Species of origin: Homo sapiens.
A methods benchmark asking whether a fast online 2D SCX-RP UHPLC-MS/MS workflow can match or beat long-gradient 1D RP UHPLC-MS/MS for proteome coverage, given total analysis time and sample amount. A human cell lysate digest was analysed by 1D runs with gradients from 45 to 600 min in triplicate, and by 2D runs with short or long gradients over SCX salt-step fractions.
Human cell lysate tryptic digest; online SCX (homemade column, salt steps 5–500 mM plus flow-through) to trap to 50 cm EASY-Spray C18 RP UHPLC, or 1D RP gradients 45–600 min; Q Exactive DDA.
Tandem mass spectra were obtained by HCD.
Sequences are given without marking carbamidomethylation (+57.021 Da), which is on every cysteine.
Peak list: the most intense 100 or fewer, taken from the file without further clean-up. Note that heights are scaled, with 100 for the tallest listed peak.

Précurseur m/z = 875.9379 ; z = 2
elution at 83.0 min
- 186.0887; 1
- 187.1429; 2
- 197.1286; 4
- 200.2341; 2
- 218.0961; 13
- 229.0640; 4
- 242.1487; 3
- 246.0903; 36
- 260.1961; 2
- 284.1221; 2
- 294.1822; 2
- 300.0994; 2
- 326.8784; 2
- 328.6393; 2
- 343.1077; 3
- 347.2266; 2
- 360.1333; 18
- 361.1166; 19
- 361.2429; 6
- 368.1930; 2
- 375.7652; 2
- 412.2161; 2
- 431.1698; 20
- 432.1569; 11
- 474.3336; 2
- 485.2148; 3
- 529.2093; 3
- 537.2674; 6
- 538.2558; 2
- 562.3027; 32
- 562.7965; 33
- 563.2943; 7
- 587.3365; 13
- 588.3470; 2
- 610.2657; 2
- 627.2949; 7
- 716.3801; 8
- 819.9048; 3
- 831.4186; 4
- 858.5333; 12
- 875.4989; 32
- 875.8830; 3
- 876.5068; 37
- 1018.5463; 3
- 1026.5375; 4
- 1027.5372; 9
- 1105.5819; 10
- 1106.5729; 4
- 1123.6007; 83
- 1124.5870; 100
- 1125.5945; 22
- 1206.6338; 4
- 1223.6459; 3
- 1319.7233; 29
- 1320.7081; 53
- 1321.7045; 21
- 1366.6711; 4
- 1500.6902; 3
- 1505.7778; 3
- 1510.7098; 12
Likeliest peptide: NMNAPVPPVN[Deamidated]EPETLK, probability 98%
Theoretical neutral mass: 1749.8607 Da
Explained intensity: 54%
Cleavages seen: 11 of 15
Source protein: Caprin-1 (CAPRIN1, Q14444)
Observed mass: 1749.861 Da
Peak labels: 186.0887 = int. NA, 197.1286 = int. PV, 218.0961 = a2, 229.0640 = b2-17, 246.0903 = b2, 260.1961 = y2, 294.1822 = int. PVP, 343.1077 = b3-17, 360.1333 = b3, 361.2429 = y3, 431.1698 = b4, 562.7965 = y10^2, 563.2943 = y10^2+i, 587.3365 = y5, 610.2657 = b6-17, 627.2949 = b6, 716.3801 = y6, 831.4186 = y7, 1027.5372 = y9, 1124.5870 = y10, 1125.5945 = y10+i, 1206.6338 = y11-17, 1223.6459 = y11, 1320.7081 = y12, 1321.7045 = y12+i, 1505.7778 = y14